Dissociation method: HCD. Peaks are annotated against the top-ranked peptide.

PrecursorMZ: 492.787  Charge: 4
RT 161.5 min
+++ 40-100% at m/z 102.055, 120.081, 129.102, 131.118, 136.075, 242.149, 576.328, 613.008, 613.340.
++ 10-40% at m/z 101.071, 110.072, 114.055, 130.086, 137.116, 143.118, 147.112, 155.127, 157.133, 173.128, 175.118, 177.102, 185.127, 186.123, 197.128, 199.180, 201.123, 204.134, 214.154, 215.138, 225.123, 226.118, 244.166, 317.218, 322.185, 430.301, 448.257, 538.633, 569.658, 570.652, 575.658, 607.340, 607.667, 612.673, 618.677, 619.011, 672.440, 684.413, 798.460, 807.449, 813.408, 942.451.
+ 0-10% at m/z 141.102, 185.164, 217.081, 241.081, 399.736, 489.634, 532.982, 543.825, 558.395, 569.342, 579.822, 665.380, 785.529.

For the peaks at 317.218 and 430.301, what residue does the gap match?
A gap of 113.083 fits leucine or isoleucine (L/I), residue mass 113.084.

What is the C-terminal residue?
Lysine (K)

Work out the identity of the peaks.
  147.112 y1
  204.134 y2
  317.218 y3
  430.301 y4
  558.395 y5
  672.440 y6
  785.529 y7
  579.822 y10++
  807.449 y14++
  538.633 y14+++
  576.328 y15+++
  619.011 y16+++
  242.149 b2
  129.102 y1-H2O
  130.086 y1-NH3
  186.123 y2-H2O
  225.123 b2-NH3
  214.154 a2
  101.071 imm(Q)
  102.055 imm(E)

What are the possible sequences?
LQLAIRN(+0.98)DEELNKLLGK
Conf.: 95%